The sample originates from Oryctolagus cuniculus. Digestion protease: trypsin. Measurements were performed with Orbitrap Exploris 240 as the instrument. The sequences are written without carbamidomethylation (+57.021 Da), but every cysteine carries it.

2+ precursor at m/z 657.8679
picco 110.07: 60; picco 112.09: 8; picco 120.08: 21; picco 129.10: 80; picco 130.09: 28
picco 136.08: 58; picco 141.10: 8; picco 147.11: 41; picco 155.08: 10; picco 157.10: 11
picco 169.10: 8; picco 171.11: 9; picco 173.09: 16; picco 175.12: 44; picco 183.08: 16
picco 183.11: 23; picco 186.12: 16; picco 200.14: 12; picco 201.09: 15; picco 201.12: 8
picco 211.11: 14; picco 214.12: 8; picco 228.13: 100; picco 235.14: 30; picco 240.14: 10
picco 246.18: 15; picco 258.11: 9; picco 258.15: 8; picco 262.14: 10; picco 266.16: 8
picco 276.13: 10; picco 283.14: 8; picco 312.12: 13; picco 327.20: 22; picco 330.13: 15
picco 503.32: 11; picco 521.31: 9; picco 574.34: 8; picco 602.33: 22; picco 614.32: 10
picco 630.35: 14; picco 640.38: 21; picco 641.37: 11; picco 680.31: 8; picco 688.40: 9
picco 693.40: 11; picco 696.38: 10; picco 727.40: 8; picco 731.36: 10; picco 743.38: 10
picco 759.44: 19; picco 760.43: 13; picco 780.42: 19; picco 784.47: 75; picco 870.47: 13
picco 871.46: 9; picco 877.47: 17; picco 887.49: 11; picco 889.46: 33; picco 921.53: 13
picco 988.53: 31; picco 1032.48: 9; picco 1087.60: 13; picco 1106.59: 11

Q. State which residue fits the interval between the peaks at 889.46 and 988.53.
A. For a gap of 99.07, the match is valine (V), with residue mass 99.07.

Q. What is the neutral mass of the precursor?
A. 1313.721 Da [(m/z − 1.00728) × 2].

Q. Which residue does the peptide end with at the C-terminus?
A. K, that is, lysine.

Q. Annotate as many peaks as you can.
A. 129.10 [y1-H2O], 130.09 [y1-NH3], 147.11 [y1], 200.14 [a2], 211.11 [b2-NH3], 228.13 [b2], 262.14 [y2], 327.20 [b3], 503.32 [y4], 871.46 [y7-H2O], 889.46 [y7], 988.53 [y8], 1087.60 [y9]

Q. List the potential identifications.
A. {"LNVVEQEKIDK": "confident"}

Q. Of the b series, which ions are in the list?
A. b2 and b3.

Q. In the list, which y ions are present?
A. y1, y2, y4, y7, y8 and y9.

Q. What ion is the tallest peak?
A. The annotation at m/z 228.13 is b2, which stands for the first 2 residues (LN), charge 1+.